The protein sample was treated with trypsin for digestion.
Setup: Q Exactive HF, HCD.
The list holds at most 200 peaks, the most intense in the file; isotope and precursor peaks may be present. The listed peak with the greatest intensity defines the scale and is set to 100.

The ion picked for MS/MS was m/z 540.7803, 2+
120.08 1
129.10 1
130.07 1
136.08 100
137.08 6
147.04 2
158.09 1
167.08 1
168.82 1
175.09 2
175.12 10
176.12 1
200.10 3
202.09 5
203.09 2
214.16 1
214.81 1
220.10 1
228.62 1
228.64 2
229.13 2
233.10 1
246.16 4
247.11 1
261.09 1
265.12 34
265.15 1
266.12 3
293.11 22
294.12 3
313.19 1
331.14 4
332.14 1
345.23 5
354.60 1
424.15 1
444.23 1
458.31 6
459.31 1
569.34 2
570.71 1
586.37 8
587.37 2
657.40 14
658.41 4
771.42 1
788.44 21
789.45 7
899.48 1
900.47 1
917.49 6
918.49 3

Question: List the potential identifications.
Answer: YEMAQIVAR
Estimated confidence: near certain

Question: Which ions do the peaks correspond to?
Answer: immonium Y 136.08 | immonium Y 13C 137.08 | y1-NH3 158.09 | int(MA-CO) 175.09 | y1 175.12 | int(AQ) 200.10 | int(MA) 203.09 | y2-NH3 229.13 | int(EM-CO) 233.10 | y2 246.16 | int(EM) 261.09 | a2 265.12 | a2 13C 266.12 | b2 293.11 | b2 13C 294.12 | int(AQI) 313.19 | int(MAQ) 331.14 | y3 345.23 | b3 424.15 | int(MAQI) 444.23 | y4 458.31 | y4 13C 459.31 | y5-NH3 569.34 | y5 586.37 | y5 13C 587.37 | y6 657.40 | y7-NH3 771.42 | y7 788.44 | y7 13C 789.45 | y8-H2O 899.48 | y8 917.49 | y8 13C 918.49

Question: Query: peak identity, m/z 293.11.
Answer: The peak at m/z 293.11 is assigned to b2, which represents the first 2 residues (YE), charge 1+.